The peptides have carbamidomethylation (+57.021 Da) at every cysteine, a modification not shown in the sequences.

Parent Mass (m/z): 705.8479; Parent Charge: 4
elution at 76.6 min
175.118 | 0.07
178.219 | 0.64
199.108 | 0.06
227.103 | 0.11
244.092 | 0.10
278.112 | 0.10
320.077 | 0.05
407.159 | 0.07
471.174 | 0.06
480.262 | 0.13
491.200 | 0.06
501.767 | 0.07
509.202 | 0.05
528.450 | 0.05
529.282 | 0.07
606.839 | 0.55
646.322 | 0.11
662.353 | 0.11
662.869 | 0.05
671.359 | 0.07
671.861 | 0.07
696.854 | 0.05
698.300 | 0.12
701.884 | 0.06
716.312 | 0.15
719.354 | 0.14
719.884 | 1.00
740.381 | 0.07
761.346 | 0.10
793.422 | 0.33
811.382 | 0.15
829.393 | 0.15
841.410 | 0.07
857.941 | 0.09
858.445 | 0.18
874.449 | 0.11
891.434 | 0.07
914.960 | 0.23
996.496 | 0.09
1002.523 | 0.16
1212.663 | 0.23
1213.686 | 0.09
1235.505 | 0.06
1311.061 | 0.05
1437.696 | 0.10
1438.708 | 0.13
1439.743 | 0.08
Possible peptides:
* QETEVELYNEFPEPIKLDK[GG]NDR, probability 0.99
Modified residues: a diglycine remnant of ubiquitin on K19
Error: +0.4 ppm
Intensity explained: 71%
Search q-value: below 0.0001
From protein: Ras-related protein Rab-7a (RAB7A, P51149)
Location: 176-197
Measured neutral mass: 2819.362 Da
Peaks accounted for:
  175.12 y(1)
  199.11 internal-PE-CO
  227.10 internal-PE
  244.09 internal-NE
  278.11 internal-YN
  471.17 b(4)-NH3
  480.26 y(11)^3
  501.77 y(7)^2
  529.28 y(12)^3
  606.84 y(9)^2
  646.32 y(4)
  662.35 y(10)-H2O^2
  671.36 y(10)^2
  671.86 y(10)^2 M+1
  698.30 b(6)-H2O
  716.31 b(6)
  719.88 y(11)^2
  761.35 y(5)
  793.42 y(12)^2
  811.38 b(7)-H2O
  829.39 b(7)
  857.94 y(13)^2
  858.45 y(13)^2 M+1
  874.45 y(6)
  914.96 y(14)^2
  996.50 y(15)^2
  1002.52 y(7)
  1212.66 y(9)

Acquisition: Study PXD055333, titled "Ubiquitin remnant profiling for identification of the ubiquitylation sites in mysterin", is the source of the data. Biological source: Homo sapiens. Sample details: strain: HEK293T; material: cells; genotype: mysterin RZ finger mutant (H4509A) overexpression; extract: K-ε-GG ubiquitin remnant peptide enrichment. The protease used was trypsin. Spectra were recorded on Orbitrap Fusion Lumos using HCD fragmentation.